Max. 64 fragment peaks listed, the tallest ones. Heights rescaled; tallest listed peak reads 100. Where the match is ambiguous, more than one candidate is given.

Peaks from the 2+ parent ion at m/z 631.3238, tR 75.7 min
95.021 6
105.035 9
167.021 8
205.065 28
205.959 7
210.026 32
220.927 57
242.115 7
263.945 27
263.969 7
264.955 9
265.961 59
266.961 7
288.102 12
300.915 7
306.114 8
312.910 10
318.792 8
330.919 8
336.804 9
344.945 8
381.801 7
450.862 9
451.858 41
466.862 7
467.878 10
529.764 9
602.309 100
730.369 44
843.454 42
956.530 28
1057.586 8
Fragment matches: 602.31 (y5), 730.37 (y6), 843.45 (y7), 956.53 (y8), 1057.59 (y9), 205.07 (b2), 306.11 (b3), 242.12 (b3-CH4SO), 288.10 (b3-H2O)
Possible sequences:
- M(ox)GTLLQPMAQR, probability 0.99
Modifications: oxidation on M1; Mass error: +0.9 ppm; Intensity explained: 43%; Bonds covered: 5 of 10; Order taken from the database: M1-G2, P7-R11

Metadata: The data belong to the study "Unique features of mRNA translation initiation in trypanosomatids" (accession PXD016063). The study covers Leishmania tarentolae and Trypanosoma cruzi strain CL Brener. Protease for the digest: trypsin. For these measurements the instrument was Q Exactive.